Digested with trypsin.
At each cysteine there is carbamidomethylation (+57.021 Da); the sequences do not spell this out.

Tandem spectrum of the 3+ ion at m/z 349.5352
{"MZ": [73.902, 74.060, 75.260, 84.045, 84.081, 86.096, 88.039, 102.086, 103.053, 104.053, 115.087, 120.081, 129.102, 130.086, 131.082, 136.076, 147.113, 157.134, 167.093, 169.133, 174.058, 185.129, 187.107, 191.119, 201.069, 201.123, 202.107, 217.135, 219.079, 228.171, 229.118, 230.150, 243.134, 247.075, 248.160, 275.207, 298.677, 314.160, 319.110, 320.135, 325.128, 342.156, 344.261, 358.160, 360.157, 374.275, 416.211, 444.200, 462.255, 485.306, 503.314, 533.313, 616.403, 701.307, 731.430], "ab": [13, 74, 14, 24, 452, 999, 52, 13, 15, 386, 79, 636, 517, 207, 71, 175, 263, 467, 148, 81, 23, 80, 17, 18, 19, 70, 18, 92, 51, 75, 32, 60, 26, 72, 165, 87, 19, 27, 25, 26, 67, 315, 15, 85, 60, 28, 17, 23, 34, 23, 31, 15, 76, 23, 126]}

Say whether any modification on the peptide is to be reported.
No.

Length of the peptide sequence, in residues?
9 amino acid residues.

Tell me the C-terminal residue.
Lysine [K].

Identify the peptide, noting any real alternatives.
ALMDLEVKK (near certain, 99%)

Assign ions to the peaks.
147.113 (y1), 74.060 (y1(2+)), 275.207 (y2), 374.275 (y3), 503.314 (y4), 616.403 (y5), 731.430 (y6), 185.129 (b2), 129.102 (y1-18), 130.086 (y1-17), 485.306 (y4-18), 157.134 (a2), 201.123 (DL-28 internal), 219.079 (MD-28 internal), 228.171 (VK internal), 229.118 (DL internal), 243.134 (LE internal), 247.075 (MD internal), 358.160 (DLE internal), 360.157 (LMD internal), 84.045 (imm(E-18)), 84.081 (imm(K-17)), 86.096 (imm(L/I)), 88.039 (imm(D)), 104.053 (imm(M))

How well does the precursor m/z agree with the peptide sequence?
Expected m/z 349.5353; deviation -0.4 ppm.

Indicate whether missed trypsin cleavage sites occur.
Missed after K8; count 1.

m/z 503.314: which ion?
The ion at m/z 503.314 is y4, corresponding to the last 4 residues (EVKK), charge 1+.

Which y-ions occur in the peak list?
y1, y2, y3, y4, y5 and y6.